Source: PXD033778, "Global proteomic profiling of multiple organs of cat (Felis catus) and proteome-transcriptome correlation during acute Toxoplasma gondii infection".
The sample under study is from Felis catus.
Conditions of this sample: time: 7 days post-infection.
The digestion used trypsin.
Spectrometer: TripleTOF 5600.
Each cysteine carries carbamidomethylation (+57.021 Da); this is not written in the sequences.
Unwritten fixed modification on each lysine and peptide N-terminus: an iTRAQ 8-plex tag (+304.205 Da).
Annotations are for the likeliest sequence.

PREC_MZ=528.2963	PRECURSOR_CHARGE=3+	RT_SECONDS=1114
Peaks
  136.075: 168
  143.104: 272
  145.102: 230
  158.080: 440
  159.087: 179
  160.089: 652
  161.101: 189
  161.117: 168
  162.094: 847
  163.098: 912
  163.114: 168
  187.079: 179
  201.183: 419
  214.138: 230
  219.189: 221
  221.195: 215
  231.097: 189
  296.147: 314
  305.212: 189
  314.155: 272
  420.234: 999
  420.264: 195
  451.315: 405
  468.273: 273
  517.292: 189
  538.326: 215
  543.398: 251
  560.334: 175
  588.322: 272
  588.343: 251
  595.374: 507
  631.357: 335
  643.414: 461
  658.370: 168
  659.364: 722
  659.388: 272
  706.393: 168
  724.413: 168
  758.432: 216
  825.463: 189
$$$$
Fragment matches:
- 451.315: y1+
- 595.374: y3+
- 724.413: y4+
- 825.463: y5+
- 420.234: b1+
- 517.292: b2+
- 588.322: b3+
- 659.364: b4+
- 758.432: b5+
- 706.393: y4-H2O+
- 560.334: a3+
- 305.212: intact tag
Possible identities:
* DPAAVTEGSK 0.99
Modifications: only the fixed ones | Elemental formula: C54[13C]14H115N17[15N]2O23 | Explained intensity: 33% | Cleavages seen: 8 of 9 | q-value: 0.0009 | Protein match: Histocompatibility minor 13 (HM13, A0ABI8AL70) | Taxon: Felis catus | Measured neutral mass: 1581.867 Da | Order taken from the database: G8-S9